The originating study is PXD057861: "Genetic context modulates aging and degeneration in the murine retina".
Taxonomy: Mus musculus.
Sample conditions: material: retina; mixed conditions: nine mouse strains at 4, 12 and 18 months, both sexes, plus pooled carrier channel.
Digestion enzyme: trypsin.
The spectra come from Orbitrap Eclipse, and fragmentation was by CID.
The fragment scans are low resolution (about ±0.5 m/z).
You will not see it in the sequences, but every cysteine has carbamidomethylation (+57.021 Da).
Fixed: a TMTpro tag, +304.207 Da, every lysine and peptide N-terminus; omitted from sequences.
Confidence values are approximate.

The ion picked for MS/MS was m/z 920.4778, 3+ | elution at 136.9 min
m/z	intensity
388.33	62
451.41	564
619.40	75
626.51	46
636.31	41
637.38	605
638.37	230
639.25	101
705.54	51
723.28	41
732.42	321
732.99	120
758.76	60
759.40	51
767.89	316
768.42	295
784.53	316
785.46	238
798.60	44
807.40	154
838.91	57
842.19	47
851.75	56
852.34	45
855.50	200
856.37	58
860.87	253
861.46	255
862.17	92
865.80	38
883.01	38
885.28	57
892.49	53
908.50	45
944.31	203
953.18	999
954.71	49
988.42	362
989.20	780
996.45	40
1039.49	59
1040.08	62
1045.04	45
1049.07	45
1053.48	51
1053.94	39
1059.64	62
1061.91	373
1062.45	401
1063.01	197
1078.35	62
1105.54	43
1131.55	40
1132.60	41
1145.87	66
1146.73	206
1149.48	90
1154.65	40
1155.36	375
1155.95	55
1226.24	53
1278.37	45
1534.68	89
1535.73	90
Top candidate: TLADEDEAEQGAWLAAFWK - 99%
Elemental formula: C114[13C]14H189N25[15N]4O38; Monoisotopic mass: 2758.4099 Da; Error: +0.6 ppm; Cleavages seen: 10 of 18; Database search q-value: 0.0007; From protein: RNA cytidine acetyltransferase (Nat10, Q8K224); Position in protein: 751-769; Taxon: Mus musculus; Observed mass: 2758.412 Da; Residues the ladder does not order: T1-D4, E5-E7, E9-G11, L14-A15
Identified fragments:
y1 451.41
y2 637.38
y3 784.53
y4 855.50
y6 1039.49
b4 705.54
b7 1078.35
b8 1149.48
b11^2 732.42
b12 1534.68
b12^2 767.89
b13^2 860.87
b15^2 953.18
b16^2 988.42
b17^2 1062.45
b18^2 1155.36
y2-H2O 619.40
b8-H2O 1131.55
y2+i 638.37
y4+i 856.37
b12+i 1535.73